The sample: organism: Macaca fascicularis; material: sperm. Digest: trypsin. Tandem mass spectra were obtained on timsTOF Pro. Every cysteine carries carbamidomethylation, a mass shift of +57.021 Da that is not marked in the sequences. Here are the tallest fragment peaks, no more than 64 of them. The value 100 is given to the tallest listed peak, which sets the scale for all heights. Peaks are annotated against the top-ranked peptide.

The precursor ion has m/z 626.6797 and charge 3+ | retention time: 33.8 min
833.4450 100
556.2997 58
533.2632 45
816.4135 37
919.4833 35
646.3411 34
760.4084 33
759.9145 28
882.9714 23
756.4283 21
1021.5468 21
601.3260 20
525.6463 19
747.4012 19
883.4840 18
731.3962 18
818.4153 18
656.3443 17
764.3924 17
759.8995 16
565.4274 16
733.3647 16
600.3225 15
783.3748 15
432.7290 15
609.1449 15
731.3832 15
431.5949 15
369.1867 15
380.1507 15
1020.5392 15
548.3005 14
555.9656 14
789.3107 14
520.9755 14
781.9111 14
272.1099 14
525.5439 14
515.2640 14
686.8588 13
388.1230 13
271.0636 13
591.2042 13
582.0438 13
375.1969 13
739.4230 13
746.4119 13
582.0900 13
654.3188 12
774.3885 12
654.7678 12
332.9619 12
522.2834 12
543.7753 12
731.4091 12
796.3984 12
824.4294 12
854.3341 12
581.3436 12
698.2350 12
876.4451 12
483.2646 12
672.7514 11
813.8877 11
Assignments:
375.1969 → internal VFGA
555.9656 → y15^3+
731.4091 → y13^2+
739.4230 → y7-NH3
756.4283 → y7
759.8995 → b14-NH3^2+
759.9145 → y14^2+
824.4294 → y15-H2O^2+
833.4450 → y15^2+
882.9714 → y16^2+
919.4833 → y8
1020.5392 → y9
Best hit: LVFGAKEITYGNNKPVK
Probability: 0.90
Close rivals: none found
Chemical formula: C87H140N22O24; Monoisotopic mass: 1877.0411 Da; Precursor error: -12.7 ppm; Intensity explained: 25%; Order taken from the database: A5-I8, G11-K17